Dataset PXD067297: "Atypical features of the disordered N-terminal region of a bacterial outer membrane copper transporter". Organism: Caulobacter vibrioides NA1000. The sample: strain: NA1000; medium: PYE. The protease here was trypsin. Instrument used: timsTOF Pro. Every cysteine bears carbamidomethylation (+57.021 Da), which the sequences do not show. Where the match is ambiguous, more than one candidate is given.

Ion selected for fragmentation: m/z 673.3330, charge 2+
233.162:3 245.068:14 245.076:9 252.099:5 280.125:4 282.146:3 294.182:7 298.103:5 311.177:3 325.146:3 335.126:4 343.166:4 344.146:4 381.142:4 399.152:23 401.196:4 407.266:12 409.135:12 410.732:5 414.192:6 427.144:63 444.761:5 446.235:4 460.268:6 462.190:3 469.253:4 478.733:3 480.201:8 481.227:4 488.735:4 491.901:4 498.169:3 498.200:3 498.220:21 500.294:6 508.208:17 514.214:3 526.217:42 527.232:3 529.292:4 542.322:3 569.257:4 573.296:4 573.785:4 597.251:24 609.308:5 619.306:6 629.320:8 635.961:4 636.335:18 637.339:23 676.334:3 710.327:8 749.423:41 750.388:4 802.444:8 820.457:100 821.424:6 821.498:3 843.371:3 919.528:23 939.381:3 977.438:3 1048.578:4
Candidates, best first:
  [-17.0265]-QADEVAINDLFK [confident]
Chemical formula: C60H92N14O21
Calculated monoisotopic mass: 1344.6561 Da
Mass error: -3.5 ppm
Bonds covered: 7 of 11
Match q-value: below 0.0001
From protein: Isocitrate lyase (CCNA_01841, A0A0H3C983)
Location: 141-152
Order not fixed by the main ion series: Q1-D3, N8-D9, F11-K12
Annotation: 245.08: internal DE, 294.18: y2, 298.10: b3, 344.15: internal DEV, 399.15: a4, 407.27: y3, 409.14: b4-H2O, 410.73: y7++, 427.14: b4, 460.27: y8++, 498.22: a5, 508.21: b5-H2O, 526.22: b5, 569.26: a6, 573.30: y10-H2O++, 573.79: y10-NH3++, 597.25: b6, 609.31: y11-NH3++, 619.31: y5-NH3, 636.34: y5, 710.33: b7, 749.42: y6, 802.44: y7-H2O, 820.46: y7, 919.53: y8, 1048.58: y9